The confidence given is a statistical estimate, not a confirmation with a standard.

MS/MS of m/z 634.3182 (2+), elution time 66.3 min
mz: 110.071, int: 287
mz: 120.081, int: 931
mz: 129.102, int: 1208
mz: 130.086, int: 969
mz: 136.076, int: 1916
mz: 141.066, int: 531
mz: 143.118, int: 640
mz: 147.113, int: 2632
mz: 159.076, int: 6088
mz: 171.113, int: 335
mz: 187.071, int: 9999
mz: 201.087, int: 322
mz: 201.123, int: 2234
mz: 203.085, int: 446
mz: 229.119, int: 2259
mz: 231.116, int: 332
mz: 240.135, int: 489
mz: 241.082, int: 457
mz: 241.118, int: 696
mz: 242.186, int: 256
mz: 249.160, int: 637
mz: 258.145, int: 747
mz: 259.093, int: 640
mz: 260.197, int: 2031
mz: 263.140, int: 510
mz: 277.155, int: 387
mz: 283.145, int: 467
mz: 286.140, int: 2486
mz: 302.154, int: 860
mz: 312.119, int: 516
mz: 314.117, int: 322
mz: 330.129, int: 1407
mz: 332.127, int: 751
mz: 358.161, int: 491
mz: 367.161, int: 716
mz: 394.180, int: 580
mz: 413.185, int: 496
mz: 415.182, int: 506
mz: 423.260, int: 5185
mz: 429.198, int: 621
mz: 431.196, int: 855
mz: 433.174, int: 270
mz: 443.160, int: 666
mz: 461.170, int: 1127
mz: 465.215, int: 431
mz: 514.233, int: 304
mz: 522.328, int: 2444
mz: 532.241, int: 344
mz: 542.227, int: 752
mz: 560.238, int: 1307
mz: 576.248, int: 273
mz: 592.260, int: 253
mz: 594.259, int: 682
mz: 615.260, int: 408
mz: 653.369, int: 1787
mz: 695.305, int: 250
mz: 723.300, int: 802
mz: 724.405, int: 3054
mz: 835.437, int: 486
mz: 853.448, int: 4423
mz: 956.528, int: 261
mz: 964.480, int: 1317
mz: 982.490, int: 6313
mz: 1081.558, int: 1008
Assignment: DAVEEAMVYLK [0.99]
Formula: C56H90N12O19S
Calculated mass: 1266.6166 Da
Error: +4.1 ppm
Backbone bonds with an ion: 9 of 10
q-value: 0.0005
Neutral mass: 1266.622 Da
Annotation:
147.113  y_1+
260.197  y_2+
423.260  y_3+
522.328  y_4+
653.369  y_5+
724.405  y_6+
853.448  y_7+
982.490  y_8+
1081.558  y_9+
187.071  b_2+
286.140  b_3+
415.182  b_4+
615.260  b_6+
129.102  y_1-H2O+
130.086  y_1-NH3+
242.186  y_2-H2O+
835.437  y_7-H2O+
964.480  y_8-H2O+
159.076  a_2+
258.145  a_3+
143.118  internal AV-CO
171.113  internal AV
201.087  internal EA
201.123  internal VE-CO
203.085  internal AM
229.119  internal VE
231.116  internal MV
241.082  internal EE-H2O
249.160  internal YL-CO
259.093  internal EE
263.140  internal VY
277.155  internal YL
302.154  internal AMV
312.119  internal EEA-H2O
314.117  internal EAM-H2O
330.129  internal EEA
332.127  internal EAM
358.161  internal VEE
394.180  internal MVY
429.198  internal AVEE
431.196  internal EAMV
461.170  internal EEAM
465.215  internal AMVY
136.076  Imm-Y

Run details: The protein sample was treated with trypsin for digestion. Fragmentation by HCD; spectra measured on Orbitrap Exploris 480.